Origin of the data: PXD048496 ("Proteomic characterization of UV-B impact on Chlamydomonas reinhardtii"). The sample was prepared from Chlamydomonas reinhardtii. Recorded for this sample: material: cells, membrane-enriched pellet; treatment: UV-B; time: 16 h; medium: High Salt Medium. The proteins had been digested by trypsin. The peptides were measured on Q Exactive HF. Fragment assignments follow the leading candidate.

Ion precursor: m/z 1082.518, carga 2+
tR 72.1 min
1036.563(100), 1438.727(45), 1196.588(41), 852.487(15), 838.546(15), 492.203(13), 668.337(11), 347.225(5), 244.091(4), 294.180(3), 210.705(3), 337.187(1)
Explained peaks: y3 +SLK 347.225, y8 852.487, y10 +PS 1036.563, y11 +C[Carbamidomethyl] 1196.588, y13 +IE 1438.727, b4 492.203, int QD 244.091
Likeliest peptide: FTQDYAIEC[Carbamidomethyl]PSTGSLFSLK
Certainty: fairly high
Modifications: carbamidomethylation on C9
Calculated mass: 2163.0194 Da
Intensity explained: 87%
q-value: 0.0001
Organism: Chlamydomonas reinhardtii
Precursor neutral mass: 2163.021 Da
Residues whose order the peaks leave open: F1-D4, Y5-A6, I7-E8, P10-S11, T12-F16, S17-K19